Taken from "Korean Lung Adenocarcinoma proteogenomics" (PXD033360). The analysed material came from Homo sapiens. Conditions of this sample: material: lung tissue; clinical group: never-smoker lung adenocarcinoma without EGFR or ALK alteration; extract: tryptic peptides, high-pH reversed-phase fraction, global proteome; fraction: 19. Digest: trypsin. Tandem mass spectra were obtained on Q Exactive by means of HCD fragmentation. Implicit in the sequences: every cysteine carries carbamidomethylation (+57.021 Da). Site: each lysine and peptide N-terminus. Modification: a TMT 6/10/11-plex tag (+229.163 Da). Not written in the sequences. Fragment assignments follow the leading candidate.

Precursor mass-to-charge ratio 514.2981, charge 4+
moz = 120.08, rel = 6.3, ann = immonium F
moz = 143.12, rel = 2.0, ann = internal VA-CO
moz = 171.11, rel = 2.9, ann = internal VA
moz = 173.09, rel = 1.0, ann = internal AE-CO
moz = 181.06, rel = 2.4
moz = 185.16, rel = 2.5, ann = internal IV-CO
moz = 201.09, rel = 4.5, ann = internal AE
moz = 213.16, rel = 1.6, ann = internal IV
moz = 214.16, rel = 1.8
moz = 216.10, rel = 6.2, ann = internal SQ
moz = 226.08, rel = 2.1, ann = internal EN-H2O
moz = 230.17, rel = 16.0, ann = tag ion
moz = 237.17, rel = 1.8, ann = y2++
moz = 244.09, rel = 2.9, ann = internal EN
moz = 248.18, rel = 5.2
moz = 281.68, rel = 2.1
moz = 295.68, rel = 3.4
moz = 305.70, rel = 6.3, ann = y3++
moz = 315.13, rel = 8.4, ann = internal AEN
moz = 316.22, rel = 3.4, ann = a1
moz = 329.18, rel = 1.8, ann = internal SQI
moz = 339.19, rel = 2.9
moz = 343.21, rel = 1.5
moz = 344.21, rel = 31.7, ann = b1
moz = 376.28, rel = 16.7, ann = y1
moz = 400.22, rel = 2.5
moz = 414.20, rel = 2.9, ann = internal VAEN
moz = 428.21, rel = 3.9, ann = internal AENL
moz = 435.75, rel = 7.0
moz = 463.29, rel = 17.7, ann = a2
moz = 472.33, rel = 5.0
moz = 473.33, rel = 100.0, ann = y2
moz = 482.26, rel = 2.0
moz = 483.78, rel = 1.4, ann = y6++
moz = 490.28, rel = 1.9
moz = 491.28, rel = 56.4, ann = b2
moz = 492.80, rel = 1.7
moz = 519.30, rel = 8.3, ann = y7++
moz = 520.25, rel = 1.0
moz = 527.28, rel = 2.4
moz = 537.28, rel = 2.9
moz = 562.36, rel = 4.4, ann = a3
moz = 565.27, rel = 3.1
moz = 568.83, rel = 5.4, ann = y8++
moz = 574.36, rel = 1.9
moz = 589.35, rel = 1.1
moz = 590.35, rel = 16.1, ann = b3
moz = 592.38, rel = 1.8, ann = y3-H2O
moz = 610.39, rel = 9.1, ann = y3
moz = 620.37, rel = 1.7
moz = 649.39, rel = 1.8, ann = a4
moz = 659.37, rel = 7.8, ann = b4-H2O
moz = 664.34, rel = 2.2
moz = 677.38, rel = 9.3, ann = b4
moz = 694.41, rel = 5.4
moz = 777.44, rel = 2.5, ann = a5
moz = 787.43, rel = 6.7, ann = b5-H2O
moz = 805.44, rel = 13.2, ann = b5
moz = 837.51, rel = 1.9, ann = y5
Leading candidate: NFVSQIVAENLHPK (99%)
PTMs: only the fixed ones
Elemental formula: C88[13C]8H154N22[15N]2O25
Calculated monoisotopic mass: 2053.1726 Da
Error: -4.5 ppm
Share of listed intensity explained: 86%
Bonds covered: 12 of 13
Measured neutral mass: 2053.163 Da
Order not fixed by the main ion series: N10-L11